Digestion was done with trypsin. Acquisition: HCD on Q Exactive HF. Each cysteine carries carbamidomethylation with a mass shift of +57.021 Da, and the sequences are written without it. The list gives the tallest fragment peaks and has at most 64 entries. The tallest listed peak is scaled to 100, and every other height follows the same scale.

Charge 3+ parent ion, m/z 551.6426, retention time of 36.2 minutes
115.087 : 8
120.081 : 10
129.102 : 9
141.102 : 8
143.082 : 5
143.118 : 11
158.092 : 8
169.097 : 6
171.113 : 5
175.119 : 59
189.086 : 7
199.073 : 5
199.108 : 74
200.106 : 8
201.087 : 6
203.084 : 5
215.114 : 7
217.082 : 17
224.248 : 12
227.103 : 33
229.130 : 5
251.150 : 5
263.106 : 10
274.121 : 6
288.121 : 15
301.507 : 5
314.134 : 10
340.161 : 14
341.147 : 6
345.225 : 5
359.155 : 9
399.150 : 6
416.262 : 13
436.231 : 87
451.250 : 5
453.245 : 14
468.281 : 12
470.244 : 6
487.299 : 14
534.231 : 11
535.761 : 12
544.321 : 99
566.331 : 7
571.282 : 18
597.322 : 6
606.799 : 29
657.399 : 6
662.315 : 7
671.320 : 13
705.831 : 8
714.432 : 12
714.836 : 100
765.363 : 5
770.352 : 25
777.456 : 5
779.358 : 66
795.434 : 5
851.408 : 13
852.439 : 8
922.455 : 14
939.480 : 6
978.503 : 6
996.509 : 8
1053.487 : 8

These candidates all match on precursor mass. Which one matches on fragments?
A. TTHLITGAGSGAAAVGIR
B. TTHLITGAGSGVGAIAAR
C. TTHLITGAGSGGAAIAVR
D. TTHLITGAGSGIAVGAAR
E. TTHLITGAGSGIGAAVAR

Candidate E.

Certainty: 0.99
Peak identities: y1-NH3 158.092, y1 175.119, y2-NH3 229.130, b3 340.161, y3 345.225, y4 416.262, b4 453.245, b10++ 470.244, y5 487.299, y6 544.321, b5 566.331, y7 657.399, y8 714.432, b8 795.434, b10 939.480, b11-H2O 978.503, b11 996.509